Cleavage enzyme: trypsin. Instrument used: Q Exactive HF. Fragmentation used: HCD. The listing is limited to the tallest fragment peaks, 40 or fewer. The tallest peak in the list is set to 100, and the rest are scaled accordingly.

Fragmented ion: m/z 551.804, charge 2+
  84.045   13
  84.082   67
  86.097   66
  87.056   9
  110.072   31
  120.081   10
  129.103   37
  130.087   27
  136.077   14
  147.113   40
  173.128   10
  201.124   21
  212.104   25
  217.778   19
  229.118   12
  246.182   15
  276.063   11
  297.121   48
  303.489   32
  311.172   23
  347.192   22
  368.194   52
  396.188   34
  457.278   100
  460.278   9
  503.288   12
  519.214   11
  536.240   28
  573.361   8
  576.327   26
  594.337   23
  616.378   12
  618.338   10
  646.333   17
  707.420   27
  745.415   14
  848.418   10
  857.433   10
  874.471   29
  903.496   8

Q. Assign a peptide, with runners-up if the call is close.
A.
1) [Gln->pyro-Glu]-QANVLHPNVK (confidence 99%)

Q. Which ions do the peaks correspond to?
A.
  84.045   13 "a(1)"
  84.082   67 "immonium K-NH3"
  86.097   66 "immonium L/I"
  87.056   9 "immonium N"
  110.072   31 "immonium H"
  120.081   10 "unassigned"
  129.103   37 "y(1)-H2O"
  130.087   27 "y(1)-NH3"
  136.077   14 "unassigned"
  147.113   40 "y(1)"
  173.128   10 "unassigned"
  201.124   21 "unassigned"
  212.104   25 "internal-PN"
  217.778   19 "unassigned"
  229.118   12 "unassigned"
  246.182   15 "y(2)"
  276.063   11 "unassigned"
  297.121   48 "b(3)"
  303.489   32 "unassigned"
  311.172   23 "internal-PNV"
  347.192   22 "unassigned"
  368.194   52 "a(4)"
  396.188   34 "b(4)"
  457.278   100 "y(4)"
  460.278   9 "unassigned"
  503.288   12 "unassigned"
  519.214   11 "unassigned"
  536.240   28 "unassigned"
  573.361   8 "unassigned"
  576.327   26 "unassigned"
  594.337   23 "y(5)"
  616.378   12 "unassigned"
  618.338   10 "a(6)"
  646.333   17 "b(6)"
  707.420   27 "y(6)"
  745.415   14 "unassigned"
  848.418   10 "unassigned"
  857.433   10 "b(8)"
  874.471   29 "unassigned"
  903.496   8 "unassigned"

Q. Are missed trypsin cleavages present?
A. None present.

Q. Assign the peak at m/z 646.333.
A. mz=646.333; ion=b(6); description=the first 6 residues (QANVLH), charge 1+